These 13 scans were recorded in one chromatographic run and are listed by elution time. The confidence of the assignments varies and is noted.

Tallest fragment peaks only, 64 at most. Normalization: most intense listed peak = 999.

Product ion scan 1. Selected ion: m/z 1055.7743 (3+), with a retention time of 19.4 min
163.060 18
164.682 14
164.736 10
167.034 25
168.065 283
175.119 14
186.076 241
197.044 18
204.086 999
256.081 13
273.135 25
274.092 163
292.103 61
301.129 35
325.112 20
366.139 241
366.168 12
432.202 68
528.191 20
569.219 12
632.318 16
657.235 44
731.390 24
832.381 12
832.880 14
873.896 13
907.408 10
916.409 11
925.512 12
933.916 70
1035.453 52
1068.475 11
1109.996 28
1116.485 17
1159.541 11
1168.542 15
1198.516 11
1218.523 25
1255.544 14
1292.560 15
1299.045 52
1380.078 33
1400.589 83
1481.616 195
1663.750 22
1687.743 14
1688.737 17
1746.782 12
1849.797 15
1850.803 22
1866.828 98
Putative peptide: HYTNSSQDVTVPC[Carbamidomethyl]R carrying about 1502 Da of N-glycan of unsettled composition
Estimated probability: 90%
Neutral mass: 3164.301 Da
Peak assignments:
168.065: HexNAc-2H2O oxonium
175.119: y1
186.076: HexNAc-H2O oxonium
204.086: HexNAc oxonium
273.135: a2
301.129: b2
366.139: HexHexNAc oxonium
432.202: y3
528.191: Hex2HexNAc oxonium
632.318: y5
731.390: y6
832.381: Y0 2+
832.880: Y0 2+ isotope
933.916: Y1 2+
1035.453: Y2 2+
1116.485: Y3 2+
1663.750: Y0
1866.828: Y1

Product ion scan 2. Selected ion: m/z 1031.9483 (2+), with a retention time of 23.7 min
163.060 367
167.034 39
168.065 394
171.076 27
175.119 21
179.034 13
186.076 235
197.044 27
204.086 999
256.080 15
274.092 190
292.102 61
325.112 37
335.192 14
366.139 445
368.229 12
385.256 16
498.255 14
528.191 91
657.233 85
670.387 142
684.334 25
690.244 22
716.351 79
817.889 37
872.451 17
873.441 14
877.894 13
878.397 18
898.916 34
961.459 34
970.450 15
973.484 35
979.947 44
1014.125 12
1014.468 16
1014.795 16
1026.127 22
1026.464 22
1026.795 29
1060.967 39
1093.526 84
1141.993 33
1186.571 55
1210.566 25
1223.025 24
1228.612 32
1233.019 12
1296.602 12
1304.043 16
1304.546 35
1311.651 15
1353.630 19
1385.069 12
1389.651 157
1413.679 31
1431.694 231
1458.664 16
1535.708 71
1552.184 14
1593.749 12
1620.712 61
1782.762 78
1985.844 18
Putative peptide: NTTSVWYTSK plus an N-glycan near 876 Da; its composition is open
Estimated probability: 90%
Neutral mass: 2061.882 Da
Peak assignments:
168.065: HexNAc-2H2O oxonium
186.076: HexNAc-H2O oxonium
204.086: HexNAc oxonium
335.192: y3
366.139: HexHexNAc oxonium
498.255: y4
528.191: Hex2HexNAc oxonium
684.334: y5
877.894: Y3 2+
878.397: Y3 2+ isotope
1186.571: Y0
1389.651: Y1
1535.708: Y1+Fuc

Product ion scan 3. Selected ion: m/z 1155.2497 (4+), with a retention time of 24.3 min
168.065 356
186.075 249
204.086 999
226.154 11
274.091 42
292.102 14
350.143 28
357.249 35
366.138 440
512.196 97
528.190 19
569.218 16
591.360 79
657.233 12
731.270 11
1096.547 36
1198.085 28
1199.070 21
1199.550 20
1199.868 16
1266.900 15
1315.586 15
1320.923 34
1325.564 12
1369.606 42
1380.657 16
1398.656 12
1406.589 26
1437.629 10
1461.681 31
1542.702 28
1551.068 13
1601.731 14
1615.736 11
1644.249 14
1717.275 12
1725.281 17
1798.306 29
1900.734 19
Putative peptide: unknown
Neutral mass: 4616.970 Da

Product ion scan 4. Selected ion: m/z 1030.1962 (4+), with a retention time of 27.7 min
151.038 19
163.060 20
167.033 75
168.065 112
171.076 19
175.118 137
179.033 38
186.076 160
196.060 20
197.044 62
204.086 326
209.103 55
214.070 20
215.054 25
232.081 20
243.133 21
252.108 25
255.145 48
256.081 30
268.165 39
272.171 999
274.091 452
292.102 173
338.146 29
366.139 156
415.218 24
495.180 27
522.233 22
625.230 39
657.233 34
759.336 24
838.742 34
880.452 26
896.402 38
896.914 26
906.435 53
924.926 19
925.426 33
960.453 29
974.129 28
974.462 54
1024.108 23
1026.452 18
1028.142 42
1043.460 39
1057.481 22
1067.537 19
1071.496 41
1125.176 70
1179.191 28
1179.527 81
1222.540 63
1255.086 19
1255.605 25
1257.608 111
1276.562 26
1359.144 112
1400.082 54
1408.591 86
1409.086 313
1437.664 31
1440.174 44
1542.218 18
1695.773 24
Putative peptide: no confident match
Neutral mass: 4116.756 Da

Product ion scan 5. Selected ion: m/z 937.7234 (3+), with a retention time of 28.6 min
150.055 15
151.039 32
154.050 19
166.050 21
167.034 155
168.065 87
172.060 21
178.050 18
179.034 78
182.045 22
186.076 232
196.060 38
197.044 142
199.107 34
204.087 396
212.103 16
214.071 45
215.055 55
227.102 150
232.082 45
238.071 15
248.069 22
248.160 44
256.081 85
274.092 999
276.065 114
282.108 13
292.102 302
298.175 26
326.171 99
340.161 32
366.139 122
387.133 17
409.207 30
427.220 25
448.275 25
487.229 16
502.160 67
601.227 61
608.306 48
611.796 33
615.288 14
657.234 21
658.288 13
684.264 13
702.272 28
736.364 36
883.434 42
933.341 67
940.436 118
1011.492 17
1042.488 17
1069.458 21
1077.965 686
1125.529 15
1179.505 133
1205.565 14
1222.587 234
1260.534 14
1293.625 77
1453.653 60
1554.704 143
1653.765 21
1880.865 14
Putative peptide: DC[Carbamidomethyl]PEVTC[Carbamidomethyl]APNQFQC[Carbamidomethyl]SITK with O-linked sugar of composition HexNAc1Hex1NeuAc1 (+656.228 Da); the site is not settled
Estimated probability: 90%
Neutral mass: 2810.148 Da
Peak assignments:
168.065: HexNAc-2H2O oxonium
186.076: HexNAc-H2O oxonium
199.107: int PE-CO
204.087: HexNAc oxonium
212.103: int PN
227.102: int PE
248.069: a2
248.160: y2
274.092: NeuAc-H2O oxonium
276.065: b2
292.102: NeuAc oxonium
326.171: int PEV
340.161: int PNQ
366.139: HexHexNAc oxonium
387.133: int C[Carbamidomethyl]PE
427.220: int PEVT
448.275: y4
487.229: int PNQF
502.160: b4
601.227: b5
608.306: y5
611.796: y10 2+
615.288: int PNQFQ
657.234: HexHexNAcNeuAc oxonium
658.288: int PEVTC[Carbamidomethyl]A
684.264: b6-H2O
702.272: b6
736.364: y6
883.434: y7
933.341: b8
940.436: y16 2+
1011.492: y8
1077.965: Y0 2+
1125.529: y9
1179.505: Y1 2+
1205.565: y10-NH3
1222.587: y10
1293.625: y11
1453.653: y12
1554.704: y13
1653.765: y14

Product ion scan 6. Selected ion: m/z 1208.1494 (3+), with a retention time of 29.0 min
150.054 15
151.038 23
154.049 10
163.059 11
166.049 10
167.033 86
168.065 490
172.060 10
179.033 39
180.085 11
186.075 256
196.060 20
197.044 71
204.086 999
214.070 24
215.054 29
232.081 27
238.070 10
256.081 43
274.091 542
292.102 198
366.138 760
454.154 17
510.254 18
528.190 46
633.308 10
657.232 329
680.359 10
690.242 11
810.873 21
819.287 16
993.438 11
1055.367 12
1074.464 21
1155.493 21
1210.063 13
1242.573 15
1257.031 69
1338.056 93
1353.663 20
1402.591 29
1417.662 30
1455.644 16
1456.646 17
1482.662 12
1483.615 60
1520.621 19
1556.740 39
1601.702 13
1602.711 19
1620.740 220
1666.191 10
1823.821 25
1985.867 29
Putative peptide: unassigned
Neutral mass: 3621.426 Da

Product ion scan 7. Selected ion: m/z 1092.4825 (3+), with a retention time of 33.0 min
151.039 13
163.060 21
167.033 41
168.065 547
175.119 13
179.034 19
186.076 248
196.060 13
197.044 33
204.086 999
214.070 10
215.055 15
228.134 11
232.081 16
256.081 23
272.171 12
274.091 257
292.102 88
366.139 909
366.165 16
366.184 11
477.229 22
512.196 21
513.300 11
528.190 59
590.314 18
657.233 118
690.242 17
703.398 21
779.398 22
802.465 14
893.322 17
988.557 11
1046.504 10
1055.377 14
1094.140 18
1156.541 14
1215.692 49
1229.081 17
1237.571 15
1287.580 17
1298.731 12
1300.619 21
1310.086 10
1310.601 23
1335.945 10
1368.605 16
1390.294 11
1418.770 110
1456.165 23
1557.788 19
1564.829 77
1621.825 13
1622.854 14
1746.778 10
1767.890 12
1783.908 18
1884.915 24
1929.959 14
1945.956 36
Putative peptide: N[Glycan:HexNAc4Hex5Fuc1NeuAc1]LSVVILGASDK
Estimated probability: 90%
Modified residues: an N-glycan of composition HexNAc4Hex5Fuc1NeuAc1 on N1
Mass error: +1.1 ppm
Share of listed intensity explained: 85%
Bonds covered: 5 of 11
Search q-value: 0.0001
Neutral mass: 3274.426 Da
Peak assignments:
168.065: HexNAc-2H2O oxonium
186.076: HexNAc-H2O oxonium
204.086: HexNAc oxonium
228.134: b2
274.091: NeuAc-H2O oxonium
292.102: NeuAc oxonium
366.139: HexHexNAc oxonium
477.229: y5
512.196: HexHexNAcFuc oxonium
513.300: b5
528.190: Hex2HexNAc oxonium
590.314: y6
657.233: HexHexNAcNeuAc oxonium
703.398: y7
802.465: y8
988.557: y10
1215.692: Y0
1418.770: Y1
1564.829: Y1+Fuc
1783.908: Y3
1945.956: Y4

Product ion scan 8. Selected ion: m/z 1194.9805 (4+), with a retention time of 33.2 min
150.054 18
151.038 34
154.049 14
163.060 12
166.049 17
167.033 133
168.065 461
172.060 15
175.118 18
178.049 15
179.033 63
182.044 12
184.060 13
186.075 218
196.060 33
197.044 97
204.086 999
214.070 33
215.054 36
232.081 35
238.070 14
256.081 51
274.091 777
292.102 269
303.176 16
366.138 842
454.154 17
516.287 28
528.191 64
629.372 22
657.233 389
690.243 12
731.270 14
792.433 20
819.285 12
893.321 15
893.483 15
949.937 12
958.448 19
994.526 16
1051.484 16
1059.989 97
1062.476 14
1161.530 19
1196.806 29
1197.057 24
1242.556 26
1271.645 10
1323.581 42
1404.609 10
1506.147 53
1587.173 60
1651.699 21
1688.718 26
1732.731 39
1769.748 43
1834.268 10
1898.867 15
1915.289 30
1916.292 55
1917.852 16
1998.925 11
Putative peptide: QDQC[Carbamidomethyl]IYN[Glycan:HexNAc5Hex6NeuAc3]TTYLNVQR
Estimated probability: 90%
Modified residues: carbamidomethylation on C4 and an N-glycan of composition HexNAc5Hex6NeuAc3 on N7
Mass error: +0.7 ppm
Share of listed intensity explained: 78%
Bonds covered: 7 of 14
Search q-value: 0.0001
Neutral mass: 4775.893 Da
Peak assignments:
168.065: HexNAc-2H2O oxonium
175.118: y1
186.075: HexNAc-H2O oxonium
204.086: HexNAc oxonium
274.091: NeuAc-H2O oxonium
292.102: NeuAc oxonium
303.176: y2
366.138: HexHexNAc oxonium
516.287: y4
528.191: Hex2HexNAc oxonium
629.372: y5
657.233: HexHexNAcNeuAc oxonium
792.433: y6
893.483: y7
958.448: Y0 2+
994.526: y8
1059.989: Y1 2+
1161.530: Y2 2+
1242.556: Y3 2+
1323.581: Y4 2+
1404.609: Y5 2+

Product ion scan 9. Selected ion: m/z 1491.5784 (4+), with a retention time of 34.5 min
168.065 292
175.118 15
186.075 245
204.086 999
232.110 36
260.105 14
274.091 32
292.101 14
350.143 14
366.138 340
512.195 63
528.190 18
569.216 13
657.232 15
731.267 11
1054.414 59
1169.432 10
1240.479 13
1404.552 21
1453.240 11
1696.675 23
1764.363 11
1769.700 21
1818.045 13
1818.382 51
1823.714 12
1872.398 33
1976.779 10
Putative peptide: unidentified
Neutral mass: 5962.284 Da

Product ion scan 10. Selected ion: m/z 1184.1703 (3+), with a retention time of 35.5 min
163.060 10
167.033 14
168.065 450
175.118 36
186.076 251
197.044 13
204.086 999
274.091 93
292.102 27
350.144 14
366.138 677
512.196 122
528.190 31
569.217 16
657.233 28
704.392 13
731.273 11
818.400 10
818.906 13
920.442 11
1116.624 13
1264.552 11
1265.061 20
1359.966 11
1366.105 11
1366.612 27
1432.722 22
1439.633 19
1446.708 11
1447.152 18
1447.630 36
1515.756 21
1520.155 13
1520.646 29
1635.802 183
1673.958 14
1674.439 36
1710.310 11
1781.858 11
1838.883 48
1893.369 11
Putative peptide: unknown
Neutral mass: 3549.489 Da

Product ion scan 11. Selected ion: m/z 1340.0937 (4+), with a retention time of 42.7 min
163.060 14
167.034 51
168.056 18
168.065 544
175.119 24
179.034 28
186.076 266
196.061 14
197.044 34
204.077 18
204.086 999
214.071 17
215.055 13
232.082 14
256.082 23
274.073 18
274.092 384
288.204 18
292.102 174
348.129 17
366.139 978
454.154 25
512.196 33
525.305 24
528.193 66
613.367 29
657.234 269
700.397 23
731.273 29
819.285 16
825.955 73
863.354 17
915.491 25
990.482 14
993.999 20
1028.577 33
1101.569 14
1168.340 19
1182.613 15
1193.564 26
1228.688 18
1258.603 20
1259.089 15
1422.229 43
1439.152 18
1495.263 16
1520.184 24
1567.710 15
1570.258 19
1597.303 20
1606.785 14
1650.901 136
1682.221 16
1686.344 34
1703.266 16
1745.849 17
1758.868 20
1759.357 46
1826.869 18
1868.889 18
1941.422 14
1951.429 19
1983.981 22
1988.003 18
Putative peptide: SN[Glycan:HexNAc5Hex6Fuc1NeuAc2]YTPITNVPPEVTVLTNSPVELR selected as M+1
Estimated probability: 90%
Modified residues: an N-glycan of composition HexNAc5Hex6Fuc1NeuAc2 on N2
Share of listed intensity explained: 83%
Bonds covered: 8 of 23
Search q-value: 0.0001
Neutral mass: 5356.346 Da (M+1 peak)
Peak assignments:
168.065: HexNAc-2H2O oxonium
175.119: y1
186.076: HexNAc-H2O oxonium
204.086: HexNAc oxonium
274.092: NeuAc-H2O oxonium
288.204: y2
292.102: NeuAc oxonium
366.139: HexHexNAc oxonium
512.196: HexHexNAcFuc oxonium
525.305: int PITNV
528.193: Hex2HexNAc oxonium
613.367: y5
657.234: HexHexNAcNeuAc oxonium
700.397: y6
825.955: y15 2+
915.491: y8
990.482: b9
1028.577: y9
1228.688: y11
1422.229: Y1 2+
1495.263: Y1+Fuc 2+
1650.901: y15

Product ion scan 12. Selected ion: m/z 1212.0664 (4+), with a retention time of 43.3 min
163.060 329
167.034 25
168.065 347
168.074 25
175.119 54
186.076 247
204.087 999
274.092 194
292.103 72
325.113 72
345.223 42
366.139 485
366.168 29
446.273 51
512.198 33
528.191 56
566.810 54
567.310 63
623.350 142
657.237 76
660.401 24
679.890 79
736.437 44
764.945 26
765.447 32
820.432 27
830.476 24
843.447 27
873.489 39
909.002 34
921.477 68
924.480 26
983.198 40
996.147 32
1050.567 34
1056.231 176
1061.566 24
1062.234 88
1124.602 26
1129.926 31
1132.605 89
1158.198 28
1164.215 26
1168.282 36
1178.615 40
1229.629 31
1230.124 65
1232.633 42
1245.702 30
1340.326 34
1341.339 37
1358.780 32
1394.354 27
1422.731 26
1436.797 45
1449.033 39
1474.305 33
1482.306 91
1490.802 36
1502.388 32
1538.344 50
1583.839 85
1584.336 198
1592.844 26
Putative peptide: LSLHRPALEDLLLGSEANLTC[Carbamidomethyl]TLTGLR, glycosylated (about 1882 Da of glycan, composition uncertain)
Estimated probability: 90%
Neutral mass: 4844.236 Da
Peak assignments:
168.065: HexNAc-2H2O oxonium
175.119: y1
186.076: HexNAc-H2O oxonium
204.087: HexNAc oxonium
274.092: NeuAc-H2O oxonium
292.103: NeuAc oxonium
345.223: y3
366.139: HexHexNAc oxonium
446.273: y4
512.198: HexHexNAcFuc oxonium
528.191: Hex2HexNAc oxonium
566.810: b10 2+
567.310: b10 2+ isotope
623.350: b11 2+
657.237: HexHexNAcNeuAc oxonium
660.401: y6
679.890: b12 2+
736.437: b13 2+
764.945: b14 2+
765.447: b14 2+ isotope
820.432: y7
921.477: y8
1056.231: Y1 3+
1132.605: b10
1245.702: b11
1358.780: b12
1482.306: Y0 2+
1583.839: Y1 2+
1584.336: Y1 2+ isotope

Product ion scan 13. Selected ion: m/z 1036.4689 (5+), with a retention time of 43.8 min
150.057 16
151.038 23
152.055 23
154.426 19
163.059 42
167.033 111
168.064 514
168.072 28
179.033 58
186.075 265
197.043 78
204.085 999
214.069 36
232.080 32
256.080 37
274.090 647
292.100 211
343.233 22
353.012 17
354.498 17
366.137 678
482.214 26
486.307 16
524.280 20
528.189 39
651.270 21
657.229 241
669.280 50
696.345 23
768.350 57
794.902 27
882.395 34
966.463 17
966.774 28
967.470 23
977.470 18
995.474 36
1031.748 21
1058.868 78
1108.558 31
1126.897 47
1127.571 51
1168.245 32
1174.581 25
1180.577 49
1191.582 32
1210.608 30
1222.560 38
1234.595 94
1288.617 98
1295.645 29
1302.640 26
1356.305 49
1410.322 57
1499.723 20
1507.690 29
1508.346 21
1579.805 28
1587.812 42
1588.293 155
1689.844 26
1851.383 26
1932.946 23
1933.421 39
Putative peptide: ESVTDHVNLITPLEKPLQN[Glycan:HexNAc4Hex5NeuAc2]FTLC[Carbamidomethyl]FR selected as M+2
Estimated probability: 90%
Modified residues: an N-glycan of composition HexNAc4Hex5NeuAc2 on N19 and carbamidomethylation on C23
Share of listed intensity explained: 76%
Bonds covered: 8 of 24
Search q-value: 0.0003
Neutral mass: 5177.308 Da (M+2 peak)
Peak assignments:
168.064: HexNAc-2H2O oxonium
186.075: HexNAc-H2O oxonium
204.085: HexNAc oxonium
274.090: NeuAc-H2O oxonium
292.100: NeuAc oxonium
366.137: HexHexNAc oxonium
482.214: y3
528.189: Hex2HexNAc oxonium
651.270: b6-H2O
657.229: HexHexNAcNeuAc oxonium
669.280: b6
696.345: y5
768.350: b7
882.395: b8
977.470: b9-H2O
995.474: b9
1058.868: Y1 3+
1108.558: b10
1180.577: y9-H2O
1191.582: b11-H2O
1234.595: Y4 3+
1288.617: Y5 3+
1295.645: y10
1587.812: Y1 2+
1851.383: Y4 2+

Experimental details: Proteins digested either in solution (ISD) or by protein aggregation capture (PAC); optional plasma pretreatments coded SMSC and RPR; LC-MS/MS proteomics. Proteolysis was carried out with trypsin. Fragmentation | HCD.